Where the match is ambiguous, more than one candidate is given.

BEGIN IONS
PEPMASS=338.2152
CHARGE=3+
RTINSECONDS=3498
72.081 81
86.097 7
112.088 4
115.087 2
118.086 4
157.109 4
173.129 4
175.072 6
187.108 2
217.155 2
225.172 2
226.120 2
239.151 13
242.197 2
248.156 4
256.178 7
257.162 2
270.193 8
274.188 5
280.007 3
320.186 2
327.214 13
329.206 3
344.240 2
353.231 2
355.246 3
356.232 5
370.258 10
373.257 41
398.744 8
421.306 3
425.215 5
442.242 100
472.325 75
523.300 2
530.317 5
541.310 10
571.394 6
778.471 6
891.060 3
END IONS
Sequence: RLGDVVRVV 0.99
Formula: C44H81N15O12
Error: +4.8 ppm
Share of listed intensity explained: 83%
Backbone bonds with an ion: 7 of 8
Protein: GH3 domain-containing protein (GHDC, Q8N2G8)
Position in protein: 363-371
Protein's organism: Homo sapiens
Stretches of unproven order: R1-L2
Annotation: 72.081 = imm. V | 86.097 = imm. L/I | 112.088 = imm. R-NH3 | 118.086 = y1 | 217.155 = y2 | 242.197 = a2 | 256.178 = internal VR | 270.193 = b2 | 327.214 = b3 | 355.246 = y3-H2O | 356.232 = y3-NH3 | 373.257 = y3 | 398.744 = b7^2 | 425.215 = b4-NH3 | 442.242 = b4 | 472.325 = y4 | 523.300 = b5-H2O | 541.310 = b5 | 571.394 = y5 | 778.471 = b7-H2O

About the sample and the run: Biological source: Homo sapiens. Recorded for this sample: extract: MHC class I immunoprecipitated peptides. No protease was added before measurement. The measurements were made on orbitrap.